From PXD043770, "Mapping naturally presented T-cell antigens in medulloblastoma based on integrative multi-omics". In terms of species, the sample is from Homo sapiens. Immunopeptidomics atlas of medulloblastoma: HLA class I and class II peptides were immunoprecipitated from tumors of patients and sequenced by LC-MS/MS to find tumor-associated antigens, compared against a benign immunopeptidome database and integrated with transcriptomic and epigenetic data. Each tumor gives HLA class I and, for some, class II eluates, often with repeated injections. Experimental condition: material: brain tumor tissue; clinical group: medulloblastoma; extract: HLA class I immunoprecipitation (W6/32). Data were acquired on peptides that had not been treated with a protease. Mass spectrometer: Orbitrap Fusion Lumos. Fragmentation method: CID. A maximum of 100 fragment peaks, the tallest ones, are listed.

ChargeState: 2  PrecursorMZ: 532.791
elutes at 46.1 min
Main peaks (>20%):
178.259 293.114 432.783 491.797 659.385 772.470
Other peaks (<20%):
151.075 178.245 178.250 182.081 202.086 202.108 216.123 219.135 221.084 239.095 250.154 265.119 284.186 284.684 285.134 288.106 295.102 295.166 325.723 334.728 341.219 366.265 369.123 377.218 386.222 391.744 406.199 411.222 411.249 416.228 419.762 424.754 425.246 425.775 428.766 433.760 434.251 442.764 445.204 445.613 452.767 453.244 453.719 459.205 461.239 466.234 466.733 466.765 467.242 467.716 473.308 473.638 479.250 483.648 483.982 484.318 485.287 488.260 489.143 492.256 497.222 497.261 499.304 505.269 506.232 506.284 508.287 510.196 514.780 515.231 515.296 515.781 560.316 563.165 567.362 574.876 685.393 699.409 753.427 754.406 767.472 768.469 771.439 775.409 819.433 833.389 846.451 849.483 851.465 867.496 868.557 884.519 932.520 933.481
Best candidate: YEIVNRASL, 99%
Modifications: none
Formula: C47H77N13O15
Theoretical neutral mass: 1063.5662 Da
Cleavages seen: 6 of 8
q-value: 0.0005
Organism: Homo sapiens
Neutral mass: 1063.567 Da
Stretches of unproven order: Y1-E2, N5-R6
Explained peaks: 219.135: y2, 560.316: y5, 659.385: y6, 772.470: y7, 293.114: b2, 406.199: b3, 505.269: b4, 775.409: b6, 846.451: b7, 933.481: b8, 467.242: b8++, 265.119: a2